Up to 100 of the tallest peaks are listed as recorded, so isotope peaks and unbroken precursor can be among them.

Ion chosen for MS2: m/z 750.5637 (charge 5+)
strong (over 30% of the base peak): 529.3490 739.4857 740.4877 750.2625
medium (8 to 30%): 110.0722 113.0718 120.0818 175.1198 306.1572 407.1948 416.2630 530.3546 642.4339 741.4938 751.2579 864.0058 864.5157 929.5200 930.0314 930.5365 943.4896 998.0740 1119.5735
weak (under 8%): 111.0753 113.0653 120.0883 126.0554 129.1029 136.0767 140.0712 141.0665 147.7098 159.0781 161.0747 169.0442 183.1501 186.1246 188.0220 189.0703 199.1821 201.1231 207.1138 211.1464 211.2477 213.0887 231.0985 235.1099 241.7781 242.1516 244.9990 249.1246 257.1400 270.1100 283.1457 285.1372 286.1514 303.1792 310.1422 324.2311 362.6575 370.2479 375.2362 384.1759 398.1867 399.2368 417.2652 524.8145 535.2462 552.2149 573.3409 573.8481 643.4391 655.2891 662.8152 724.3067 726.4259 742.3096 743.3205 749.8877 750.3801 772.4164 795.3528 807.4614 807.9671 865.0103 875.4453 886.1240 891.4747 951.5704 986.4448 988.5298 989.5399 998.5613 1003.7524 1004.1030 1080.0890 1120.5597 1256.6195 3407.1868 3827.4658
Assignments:
imm H 110.0722
imm H M+1 111.0753
imm F 120.0818
imm Y 136.0767
int(SA-18) 141.0665
int(SA) 159.0781
a2 161.0747
y1 175.1198
int(PL-28) 183.1501
b2 189.0703
int(LS) 201.1231
int(FS-28) 207.1138
int(PL) 211.1464
int(PD) 213.0887
int(TE) 231.0985
int(FS) 235.1099
int(LQ) 242.1516
int(HF-28) 257.1400
int(HF) 285.1372
y2-17 286.1514
y2 303.1792
int(PAH) 306.1572
int(PPD) 310.1422
int(PLL) 324.2311
y6^2 370.2479
y3-17 399.2368
int(PPPD) 407.1948
y3 416.2630
y3 M+1 417.2652
y9^2 524.8145
y4 529.3490
y4 M+1 530.3546
y10^2 573.3409
y10^2 M+1 573.8481
y5 642.4339
y5 M+1 643.4391
int(PAHFSD) 655.2891
y6 739.4857
y6 M+1 740.4877
y6 M+2 741.4938
y14^2 807.4614
y14^2 M+1 807.9671
y15^2 864.0058
y16^2 929.5200
y8 951.5704
Hits:
1. GMPAHFSDSAQTEAC(+57.02)YHMLSRPQPPPDPLLLQR as its M+1 isotope (moderate)
2. (+42.01)-M(+15.99)PAHFSDSAQTEAC(+57.02)YHMLSRPQPPPDPLLLQR (very weak)
The evidence is split between these peptides.
Observed mass: 3747.782 Da (M+1 peak)

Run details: Sample from Homo sapiens. Ion dissociation was performed by HCD.